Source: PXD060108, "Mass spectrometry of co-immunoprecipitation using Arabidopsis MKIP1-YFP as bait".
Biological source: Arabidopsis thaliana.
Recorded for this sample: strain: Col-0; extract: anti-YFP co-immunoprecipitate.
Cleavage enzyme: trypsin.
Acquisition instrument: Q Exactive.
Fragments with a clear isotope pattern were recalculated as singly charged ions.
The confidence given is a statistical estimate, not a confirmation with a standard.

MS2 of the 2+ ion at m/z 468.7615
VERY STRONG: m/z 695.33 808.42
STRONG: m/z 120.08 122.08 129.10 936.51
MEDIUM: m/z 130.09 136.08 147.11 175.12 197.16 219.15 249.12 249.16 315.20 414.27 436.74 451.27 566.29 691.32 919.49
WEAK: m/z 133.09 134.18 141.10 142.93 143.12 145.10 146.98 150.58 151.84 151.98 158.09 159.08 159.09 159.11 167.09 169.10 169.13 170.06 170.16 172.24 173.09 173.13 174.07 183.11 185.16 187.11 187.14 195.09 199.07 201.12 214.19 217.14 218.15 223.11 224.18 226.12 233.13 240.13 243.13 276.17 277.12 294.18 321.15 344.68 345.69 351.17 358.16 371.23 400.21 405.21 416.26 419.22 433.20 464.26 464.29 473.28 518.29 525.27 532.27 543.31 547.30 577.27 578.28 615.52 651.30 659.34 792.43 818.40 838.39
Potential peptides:
* KLEDIYR - 98%
Theoretical neutral mass: 935.5076 Da; Precursor mass error: +0.9 ppm; Intensity explained: 41%; Bond coverage: 5 of 6; Measured neutral mass: 935.508 Da
Peaks accounted for: imm. Y 136.08 | y1-NH3 158.09 | y1 175.12 | a2 214.19 | b2-H2O 224.18 | y2-NH3 321.15 | internal LED 358.16 | b3 371.23 | y3 451.27 | y4 566.29 | y5 695.33 | y6 808.42 | precursor 936.51